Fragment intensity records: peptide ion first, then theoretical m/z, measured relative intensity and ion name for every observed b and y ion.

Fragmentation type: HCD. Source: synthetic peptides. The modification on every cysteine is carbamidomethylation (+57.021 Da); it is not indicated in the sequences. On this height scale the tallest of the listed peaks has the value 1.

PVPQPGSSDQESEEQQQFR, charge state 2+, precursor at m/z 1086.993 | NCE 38
pico m/z 175.119, int. 0.14 <y1>;
pico m/z 197.128, int. 0.24 <b2>;
pico m/z 294.181, int. 0.06 <b3>;
pico m/z 322.187, int. 0.12 <y2>;
pico m/z 422.240, int. 0.06 <b4>;
pico m/z 450.246, int. 0.14 <y3>;
pico m/z 578.305, int. 0.18 <y4>;
pico m/z 706.363, int. 0.28 <y5>;
pico m/z 835.406, int. 0.26 <y6>;
pico m/z 876.377, int. 1.00 <y15^2>;
pico m/z 964.448, int. 0.16 <y7>;
pico m/z 988.933, int. 0.05 <y17^2>;
pico m/z 1051.480, int. 0.58 <y8>;
pico m/z 1180.523, int. 0.28 <y9>;
pico m/z 1308.582, int. 0.44 <y10>;
pico m/z 1423.608, int. 0.12 <y11>;
pico m/z 1510.641, int. 0.09 <y12>;
pico m/z 1597.672, int. 0.04 <y13>;
pico m/z 1654.694, int. 0.06 <y14>;
pico m/z 1751.747, int. 0.21 <y15>

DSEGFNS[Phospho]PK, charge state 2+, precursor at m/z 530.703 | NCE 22
pico m/z 147.113, int. 0.07 <y1>;
pico m/z 203.066, int. 0.30 <b2>;
pico m/z 244.166, int. 0.06 <y2>;
pico m/z 332.109, int. 0.09 <b3>;
pico m/z 389.130, int. 0.05 <b4>;
pico m/z 411.164, int. 0.08 <y3>;
pico m/z 429.673, int. 0.16 <y7^2>;
pico m/z 525.207, int. 0.22 <y4>;
pico m/z 536.199, int. 0.06 <b5>;
pico m/z 672.275, int. 0.20 <y5>;
pico m/z 729.297, int. 1.00 <y6>;
pico m/z 858.339, int. 0.28 <y7>

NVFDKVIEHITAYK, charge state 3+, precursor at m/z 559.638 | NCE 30
pico m/z 147.113, int. 0.13 <y1>;
pico m/z 214.119, int. 0.26 <b2>;
pico m/z 310.176, int. 0.10 <y2>;
pico m/z 361.187, int. 0.03 <b3>;
pico m/z 366.706, int. 0.09 <y6^2>;
pico m/z 381.213, int. 0.06 <y3>;
pico m/z 431.227, int. 0.02 <y7^2>;
pico m/z 482.261, int. 0.18 <y4>;
pico m/z 487.769, int. 0.02 <y8^2>;
pico m/z 537.303, int. 0.05 <y9^2>;
pico m/z 541.785, int. 0.08 <b9^2>;
pico m/z 595.345, int. 0.11 <y5>;
pico m/z 598.327, int. 0.02 <b10^2>;
pico m/z 601.351, int. 0.19 <y10^2>;
pico m/z 648.851, int. 0.01 <b11^2>;
pico m/z 658.864, int. 0.17 <y11^2>;
pico m/z 684.370, int. 0.04 <b12^2>;
pico m/z 703.377, int. 0.04 <b6>;
pico m/z 732.404, int. 1.00 <y6>;
pico m/z 765.901, int. 0.01 <b13^2>;
pico m/z 781.932, int. 0.05 <y13^2>;
pico m/z 861.446, int. 0.13 <y7>;
pico m/z 945.504, int. 0.03 <b8>;
pico m/z 974.531, int. 0.17 <y8>;
pico m/z 1073.599, int. 0.08 <y9>

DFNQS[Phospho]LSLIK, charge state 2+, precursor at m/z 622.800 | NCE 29
pico m/z 147.113, int. 1.00 <y1>;
pico m/z 260.197, int. 0.55 <y2>;
pico m/z 263.103, int. 0.42 <b2>;
pico m/z 373.281, int. 0.15 <y3>;
pico m/z 460.313, int. 0.50 <y4>;
pico m/z 491.752, int. 0.42 <y8^2>;
pico m/z 565.286, int. 0.19 <y9^2>;
pico m/z 573.397, int. 0.24 <y5>;
pico m/z 740.395, int. 0.42 <y6>;
pico m/z 982.497, int. 0.64 <y8>

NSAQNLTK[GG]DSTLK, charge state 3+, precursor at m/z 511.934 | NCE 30
pico m/z 147.113, int. 0.43 <y1>;
pico m/z 202.082, int. 0.42 <b2>;
pico m/z 260.197, int. 0.20 <y2>;
pico m/z 273.119, int. 0.10 <b3>;
pico m/z 361.245, int. 0.14 <y3>;
pico m/z 401.178, int. 0.11 <b4>;
pico m/z 403.224, int. 0.40 <y6^2>;
pico m/z 448.277, int. 0.42 <y4>;
pico m/z 453.748, int. 0.61 <y7^2>;
pico m/z 510.290, int. 0.26 <y8^2>;
pico m/z 515.221, int. 0.15 <b5>;
pico m/z 563.304, int. 0.93 <y5>;
pico m/z 567.312, int. 0.26 <y9^2>;
pico m/z 631.341, int. 0.15 <y10^2>;
pico m/z 666.859, int. 0.26 <y11^2>;
pico m/z 710.376, int. 0.32 <y12^2>;
pico m/z 805.441, int. 0.78 <y6>;
pico m/z 906.489, int. 1.00 <y7>;
pico m/z 1019.573, int. 0.22 <y8>;
pico m/z 1133.616, int. 0.37 <y9>

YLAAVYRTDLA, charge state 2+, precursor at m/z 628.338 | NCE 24
pico m/z 203.139, int. 0.04 <y2>;
pico m/z 277.155, int. 0.64 <b2>;
pico m/z 348.192, int. 0.32 <b3>;
pico m/z 419.229, int. 0.20 <b4>;
pico m/z 490.264, int. 0.02 <y9^2>;
pico m/z 518.297, int. 0.11 <b5>;
pico m/z 527.272, int. 0.08 <b9^2>;
pico m/z 575.315, int. 0.16 <y5>;
pico m/z 583.814, int. 0.09 <b10^2>;
pico m/z 681.361, int. 0.02 <b6>;
pico m/z 738.378, int. 0.48 <y6>;
pico m/z 837.462, int. 0.36 <b7>;
pico m/z 908.484, int. 0.35 <y8>;
pico m/z 979.521, int. 1.00 <y9>;
pico m/z 1053.536, int. 0.10 <b9>;
pico m/z 1092.605, int. 0.05 <y10>

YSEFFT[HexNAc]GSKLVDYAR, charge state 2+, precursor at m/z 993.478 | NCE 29
pico m/z 175.119, int. 0.10 <y1>;
pico m/z 380.145, int. 0.33 <b3>;
pico m/z 409.219, int. 1.00 <y3>;
pico m/z 524.246, int. 0.12 <y4>;
pico m/z 527.214, int. 0.13 <b4>;
pico m/z 623.315, int. 0.22 <y5>;
pico m/z 674.282, int. 0.07 <b5>;
pico m/z 736.399, int. 0.25 <y6>;
pico m/z 864.494, int. 0.13 <y7>;
pico m/z 951.526, int. 0.26 <y8>;
pico m/z 1008.547, int. 0.70 <y9>

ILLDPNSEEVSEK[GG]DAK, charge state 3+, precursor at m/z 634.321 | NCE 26
pico m/z 147.113, int. 0.03 <y1>;
pico m/z 218.150, int. 0.06 <y2>;
pico m/z 227.175, int. 0.29 <b2>;
pico m/z 333.177, int. 0.03 <y3>;
pico m/z 340.259, int. 0.02 <b3>;
pico m/z 396.198, int. 0.02 <y6^2>;
pico m/z 445.733, int. 0.02 <y7^2>;
pico m/z 455.286, int. 0.06 <b4>;
pico m/z 510.254, int. 0.01 <y8^2>;
pico m/z 575.315, int. 0.04 <y4>;
pico m/z 675.313, int. 0.02 <y11^2>;
pico m/z 704.357, int. 0.05 <y5>;
pico m/z 723.839, int. 1.00 <y12^2>;
pico m/z 781.352, int. 0.28 <y13^2>;
pico m/z 791.389, int. 0.24 <y6>;
pico m/z 837.894, int. 0.57 <y14^2>;
pico m/z 882.457, int. 0.03 <b8>;
pico m/z 890.458, int. 0.08 <y7>;
pico m/z 894.437, int. 0.17 <y15^2>;
pico m/z 1011.499, int. 0.05 <b9>;
pico m/z 1019.500, int. 0.08 <y8>;
pico m/z 1110.568, int. 0.02 <b10>;
pico m/z 1148.543, int. 0.03 <y9>;
pico m/z 1235.575, int. 0.04 <y10>;
pico m/z 1349.618, int. 0.02 <y11>

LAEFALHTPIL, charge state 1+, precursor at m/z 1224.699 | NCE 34
pico m/z 185.128, int. 0.15 <b2>;
pico m/z 245.186, int. 0.05 <y2>;
pico m/z 314.171, int. 0.38 <b3>;
pico m/z 342.239, int. 0.37 <y3>;
pico m/z 443.286, int. 0.11 <y4>;
pico m/z 461.239, int. 0.24 <b4>;
pico m/z 532.277, int. 0.94 <b5>;
pico m/z 580.345, int. 0.16 <y5>;
pico m/z 645.361, int. 0.39 <b6>;
pico m/z 782.420, int. 1.00 <b7>;
pico m/z 883.467, int. 0.87 <b8>;
pico m/z 1093.604, int. 0.10 <b10>

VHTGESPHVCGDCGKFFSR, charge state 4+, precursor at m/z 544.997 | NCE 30
pico m/z 175.119, int. 0.04 <y1>;
pico m/z 237.135, int. 0.85 <b2>;
pico m/z 262.151, int. 0.05 <y2>;
pico m/z 278.648, int. 0.02 <y4^2>;
pico m/z 338.182, int. 0.09 <b3>;
pico m/z 342.695, int. 0.04 <y5^2>;
pico m/z 371.206, int. 0.04 <y6^2>;
pico m/z 409.219, int. 0.20 <y3>;
pico m/z 423.199, int. 0.08 <b8^2>;
pico m/z 451.221, int. 0.45 <y7^2>;
pico m/z 490.552, int. 0.10 <y12^3>;
pico m/z 522.903, int. 0.19 <y13^3>;
pico m/z 537.245, int. 0.06 <y9^2>;
pico m/z 551.914, int. 0.12 <y14^3>;
pico m/z 556.288, int. 0.51 <y4>;
pico m/z 581.259, int. 0.02 <b11^2>;
pico m/z 594.928, int. 0.02 <y15^3>;
pico m/z 611.278, int. 0.04 <b6>;
pico m/z 613.935, int. 0.32 <y16^3>;
pico m/z 617.261, int. 0.32 <y10^2>;
pico m/z 638.772, int. 0.05 <b12^2>;
pico m/z 639.279, int. 0.04 <b17^3>;
pico m/z 647.617, int. 1.00 <y17^3>;
pico m/z 666.795, int. 0.27 <y11^2>;
pico m/z 668.289, int. 0.02 <b18^3>;
pico m/z 684.383, int. 0.04 <y5>;
pico m/z 693.304, int. 0.05 <y18^3>;
pico m/z 708.331, int. 0.05 <b7>;
pico m/z 735.324, int. 0.16 <y12^2>;
pico m/z 741.404, int. 0.08 <y6>;
pico m/z 747.298, int. 0.02 <b14^2>;
pico m/z 783.851, int. 0.24 <y13^2>;
pico m/z 827.367, int. 0.10 <y14^2>;
pico m/z 891.888, int. 0.05 <y15^2>;
pico m/z 901.435, int. 0.04 <y7>;
pico m/z 920.399, int. 0.09 <y16^2>;
pico m/z 1073.483, int. 0.04 <y9>;
pico m/z 1233.514, int. 0.02 <y10>

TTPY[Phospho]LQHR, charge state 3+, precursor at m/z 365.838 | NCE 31
pico m/z 175.119, int. 0.50 <y1>;
pico m/z 203.103, int. 0.22 <b2>;
pico m/z 312.178, int. 0.35 <y2>;
pico m/z 398.679, int. 0.06 <y5^2>;
pico m/z 440.236, int. 0.20 <y3>;
pico m/z 447.205, int. 1.00 <y6^2>;
pico m/z 553.320, int. 0.53 <y4>;
pico m/z 796.350, int. 0.52 <y5>